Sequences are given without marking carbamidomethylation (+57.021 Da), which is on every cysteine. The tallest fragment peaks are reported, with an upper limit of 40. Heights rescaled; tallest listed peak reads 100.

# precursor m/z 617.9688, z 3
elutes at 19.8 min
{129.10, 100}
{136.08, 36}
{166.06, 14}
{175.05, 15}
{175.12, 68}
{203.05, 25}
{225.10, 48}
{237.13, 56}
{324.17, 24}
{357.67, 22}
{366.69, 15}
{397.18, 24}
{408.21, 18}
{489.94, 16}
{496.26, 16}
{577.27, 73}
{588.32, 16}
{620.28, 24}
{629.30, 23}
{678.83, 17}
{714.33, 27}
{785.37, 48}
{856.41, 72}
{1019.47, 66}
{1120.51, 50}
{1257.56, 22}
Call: ATSHVVHTYAAHCIER (99%)
Mods: only the fixed ones
Formula: C79H122N26O24S
Theoretical neutral mass: 1850.8846 Da
Mass error: -0.0 ppm
Explained intensity: 80%
Backbone bonds with an ion: 10 of 15
Protein match: Exportin-2 (DPMN_084374, A0A9D4BBY9)
Position in protein: 157-172
Fragment annotation: 175.12 y1, 577.27 y4, 714.33 y5, 357.67 y5++, 785.37 y6, 856.41 y7, 1019.47 y8, 1120.51 y9, 1257.56 y10, 629.30 y10++, 678.83 y11++, 397.18 b4, 496.26 b5, 366.69 b7++, 620.28 y10-H2O++, 408.21 b8-H2O++, 225.10 int. SH, 237.13 int. HV, 324.17 int. SHV, 136.08 imm. Y

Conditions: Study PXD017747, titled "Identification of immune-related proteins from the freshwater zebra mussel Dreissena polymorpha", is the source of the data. This one is from Dreissena polymorpha. The digestion used trypsin. The spectra were recorded on Q Exactive HF.